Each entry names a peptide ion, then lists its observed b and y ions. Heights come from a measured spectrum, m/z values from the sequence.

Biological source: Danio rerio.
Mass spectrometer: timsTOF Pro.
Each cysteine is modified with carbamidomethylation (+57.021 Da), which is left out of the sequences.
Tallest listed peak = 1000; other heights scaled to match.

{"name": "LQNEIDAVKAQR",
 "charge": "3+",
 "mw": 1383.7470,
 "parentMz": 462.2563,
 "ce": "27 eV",
 "peaks": [[242.150, 108, "b2"], [301.193, 206, "y5^2"], [303.178, 108, "y2"], [336.711, 202, "y6^2"], [356.193, 17, "b3"], [374.215, 717, "y3"], [394.225, 87, "y7^2"], [450.767, 295, "y8^2"], [485.235, 79, "b4"], [502.310, 817, "y4"], [506.277, 158, "b9^2"], [515.288, 104, "y9^2"], [572.309, 351, "y10^2"], [598.320, 62, "b5"], [601.378, 617, "y5"], [636.339, 98, "y11^2"], [672.415, 692, "y6"], [713.346, 67, "b6"], [787.442, 1000, "y7"], [883.452, 21, "b8"], [900.526, 341, "y8"], [1011.547, 46, "b9"], [1029.569, 106, "y9"], [1143.612, 19, "y10"]]}

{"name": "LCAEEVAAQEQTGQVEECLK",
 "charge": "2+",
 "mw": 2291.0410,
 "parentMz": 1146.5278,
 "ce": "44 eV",
 "peaks": [[274.122, 242, "b2"], [345.159, 439, "b3"], [420.228, 483, "y3"], [474.202, 341, "b4"], [549.270, 374, "y4"], [603.244, 1000, "b5"], [678.313, 517, "y5"], [702.313, 341, "b6"], [773.350, 330, "b7"], [777.381, 527, "y6"], [844.387, 428, "b8"], [905.440, 286, "y7"], [962.461, 132, "y8"], [972.445, 417, "b9"], [1063.509, 374, "y9"], [1101.488, 264, "b10"], [1191.567, 253, "y10"], [1229.547, 264, "b11"], [1320.610, 220, "y11"], [1515.674, 242, "b14"]]}

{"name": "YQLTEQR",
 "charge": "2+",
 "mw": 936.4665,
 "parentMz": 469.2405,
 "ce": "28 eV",
 "peaks": [[292.129, 420, "b2"], [303.178, 689, "y2"], [405.213, 176, "b3"], [432.220, 452, "y3"], [506.261, 109, "b4"], [533.268, 695, "y4"], [646.352, 1000, "y5"], [774.410, 183, "y6"]]}

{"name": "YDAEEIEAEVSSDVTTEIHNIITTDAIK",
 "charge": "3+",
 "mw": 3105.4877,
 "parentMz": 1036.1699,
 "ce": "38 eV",
 "peaks": [[279.098, 446, "b2"], [331.234, 34, "y3"], [350.135, 391, "b3"], [479.177, 474, "b4"], [547.309, 194, "y5"], [563.317, 259, "y10^2"], [608.220, 1000, "b5"], [619.859, 138, "y11^2"], [648.356, 114, "y6"], [684.380, 135, "y12^2"], [721.304, 163, "b6"], [734.904, 132, "y13^2"], [761.440, 114, "y7"], [785.428, 154, "y14^2"], [834.962, 154, "y15^2"], [850.346, 175, "b7"], [874.524, 166, "y8"], [892.475, 169, "y16^2"], [921.384, 240, "b8"], [935.991, 105, "y17^2"], [979.508, 74, "y18^2"], [988.567, 74, "y9"], [1029.042, 375, "y19^2"], [1050.426, 246, "b9"], [1059.971, 71, "b19^2"], [1093.563, 292, "y20^2"], [1116.993, 80, "b20^2"], [1125.626, 55, "y10"], [1129.082, 92, "y21^2"], [1149.495, 28, "b10"], [1193.603, 317, "y22^2"], [1236.527, 40, "b11"], [1238.710, 62, "y11"], [1250.145, 108, "y23^2"], [1314.666, 123, "y24^2"], [1379.188, 37, "y25^2"], [1388.638, 37, "b25^2"]]}

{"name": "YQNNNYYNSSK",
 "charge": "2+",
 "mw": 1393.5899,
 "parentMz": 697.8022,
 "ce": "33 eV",
 "peaks": [[292.129, 1000, "b2"], [321.177, 548, "y3"], [406.172, 411, "b3"], [435.220, 767, "y4"], [520.215, 274, "b4"], [598.283, 877, "y5"], [761.346, 301, "y6"], [797.321, 343, "b6"], [875.389, 123, "y7"], [960.385, 356, "b7"], [989.432, 315, "y8"], [1103.475, 301, "y9"]]}